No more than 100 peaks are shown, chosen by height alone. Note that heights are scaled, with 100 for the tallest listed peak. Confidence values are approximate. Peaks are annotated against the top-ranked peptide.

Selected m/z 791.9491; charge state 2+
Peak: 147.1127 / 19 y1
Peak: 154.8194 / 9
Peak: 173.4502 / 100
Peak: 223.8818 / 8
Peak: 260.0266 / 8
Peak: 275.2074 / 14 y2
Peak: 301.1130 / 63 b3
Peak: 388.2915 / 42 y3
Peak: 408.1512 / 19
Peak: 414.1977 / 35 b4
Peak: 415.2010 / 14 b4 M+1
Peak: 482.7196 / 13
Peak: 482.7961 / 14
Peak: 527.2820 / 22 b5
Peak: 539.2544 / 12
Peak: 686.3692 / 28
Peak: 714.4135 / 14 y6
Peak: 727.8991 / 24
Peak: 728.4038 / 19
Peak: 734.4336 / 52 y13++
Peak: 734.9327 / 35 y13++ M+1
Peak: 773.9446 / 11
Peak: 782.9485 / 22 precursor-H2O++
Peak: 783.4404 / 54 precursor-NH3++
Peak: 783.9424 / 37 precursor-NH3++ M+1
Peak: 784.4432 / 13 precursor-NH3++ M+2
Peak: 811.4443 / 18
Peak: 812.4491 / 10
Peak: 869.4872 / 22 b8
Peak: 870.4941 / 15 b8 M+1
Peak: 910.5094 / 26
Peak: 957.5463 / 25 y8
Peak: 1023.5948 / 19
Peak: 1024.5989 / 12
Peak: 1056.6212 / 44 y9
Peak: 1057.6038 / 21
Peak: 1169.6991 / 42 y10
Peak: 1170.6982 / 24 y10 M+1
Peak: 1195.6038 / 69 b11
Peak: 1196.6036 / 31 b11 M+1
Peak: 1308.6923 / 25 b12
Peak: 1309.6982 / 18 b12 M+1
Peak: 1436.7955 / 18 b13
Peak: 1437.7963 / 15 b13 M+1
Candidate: DGQIIVSRPNDLKK - 0.99
Modified residues: none
Elemental formula: C68H119N21O22
Calculated mass: 1581.8839 Da
Share of listed intensity explained: 68%
Cleavages seen: 9 of 13
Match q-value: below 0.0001
Precursor neutral mass: 1581.884 Da

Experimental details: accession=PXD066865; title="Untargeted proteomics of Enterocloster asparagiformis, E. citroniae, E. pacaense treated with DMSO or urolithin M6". Recorded for this sample: material: cell lysate; treatment: vehicle (DMSO); time: 4 h. The proteins had been digested by trypsin. Spectrometer: Orbitrap Fusion.